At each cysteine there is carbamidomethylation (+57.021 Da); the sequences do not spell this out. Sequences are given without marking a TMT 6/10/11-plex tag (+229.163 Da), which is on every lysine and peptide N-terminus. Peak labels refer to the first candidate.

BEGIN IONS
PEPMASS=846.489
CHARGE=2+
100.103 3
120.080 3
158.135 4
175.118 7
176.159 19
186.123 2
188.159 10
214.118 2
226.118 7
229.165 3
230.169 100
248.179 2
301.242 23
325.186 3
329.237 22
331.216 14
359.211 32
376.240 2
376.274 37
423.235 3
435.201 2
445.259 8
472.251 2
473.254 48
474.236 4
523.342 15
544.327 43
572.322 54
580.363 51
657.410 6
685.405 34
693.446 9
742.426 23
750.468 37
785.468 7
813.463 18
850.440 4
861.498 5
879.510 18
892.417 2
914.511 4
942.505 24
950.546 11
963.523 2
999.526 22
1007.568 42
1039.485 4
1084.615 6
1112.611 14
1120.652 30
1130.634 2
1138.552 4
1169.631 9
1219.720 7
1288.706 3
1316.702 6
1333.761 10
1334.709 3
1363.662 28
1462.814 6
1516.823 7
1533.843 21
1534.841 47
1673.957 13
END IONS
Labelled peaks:
ion	m/z
imm F	120.08
internal NV-CO	186.12
internal NV	214.12
tag ion	230.17
a1	331.22
b1	359.21
y1	376.27
a2	445.26
b2	473.25
y2	523.34
a3	544.33
b3	572.32
y3	580.36
a4	657.41
b4	685.41
y4	693.45
b5	742.43
y5	750.47
a6	785.47
b6	813.46
y6-H2O	861.50
y6	879.51
a7	914.51
b7	942.51
y7	950.55
b8	999.53
y8	1007.57
a9	1084.62
b9	1112.61
y9	1120.65
b10	1169.63
y10	1219.72
a11	1288.71
b11	1316.70
y11	1333.76
Assignment: ENVLGAEGIGFK (confidence 99%)
Formula: C71[13C]8H128N16[15N]2O22 | Calculated mass: 1690.9660 Da | Intensity explained: 74% | Cleavages seen: 11 of 11 | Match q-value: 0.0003 | Protein: Medium-chain specific acyl-CoA dehydrogenase, mitochondrial (NEMVEDRAFT_v1g125111, A7SNP7) | Neutral mass: 1690.963 Da

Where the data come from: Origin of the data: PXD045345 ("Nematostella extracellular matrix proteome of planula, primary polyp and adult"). Sample source (organism): Nematostella vectensis. Conditions of this sample: material: decellularized mesoglea (extracellular matrix). The peptides result from digestion with trypsin. The instrument was Q Exactive.